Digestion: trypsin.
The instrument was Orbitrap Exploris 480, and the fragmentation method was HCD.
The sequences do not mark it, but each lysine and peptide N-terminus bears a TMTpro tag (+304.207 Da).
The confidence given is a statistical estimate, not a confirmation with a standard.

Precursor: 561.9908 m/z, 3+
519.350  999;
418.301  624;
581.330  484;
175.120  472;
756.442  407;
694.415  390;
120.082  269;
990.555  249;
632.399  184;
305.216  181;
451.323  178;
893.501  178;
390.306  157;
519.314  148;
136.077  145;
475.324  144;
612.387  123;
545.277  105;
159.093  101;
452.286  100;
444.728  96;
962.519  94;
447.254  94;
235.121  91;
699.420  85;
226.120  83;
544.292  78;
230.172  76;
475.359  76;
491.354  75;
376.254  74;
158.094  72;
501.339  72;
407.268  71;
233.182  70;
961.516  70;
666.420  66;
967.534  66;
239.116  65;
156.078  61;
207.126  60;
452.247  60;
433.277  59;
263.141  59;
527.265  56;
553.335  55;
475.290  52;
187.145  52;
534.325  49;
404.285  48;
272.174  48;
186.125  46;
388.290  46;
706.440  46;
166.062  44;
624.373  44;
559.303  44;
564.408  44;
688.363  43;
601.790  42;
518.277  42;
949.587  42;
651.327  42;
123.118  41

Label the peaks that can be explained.
ion	m/z
immonium F	120.082
y(1)-NH3	158.094
y(1)	175.120
tag ion	305.216
y(8)^2	447.254
b(1)	452.286
a(2)	553.335
b(2)	581.330
y(5)	612.387
a(3)	666.420
b(3)	694.415
y(6)	699.420
y(7)	756.442
y(8)	893.501
b(6)-H2O	967.534
y(9)	990.555

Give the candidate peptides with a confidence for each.
FELPHGSPQLVR (confidence 0.99)

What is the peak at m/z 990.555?
The peak at m/z 990.555 comes from y(9), that is, the last 9 residues (PHGSPQLVR), charge 1+.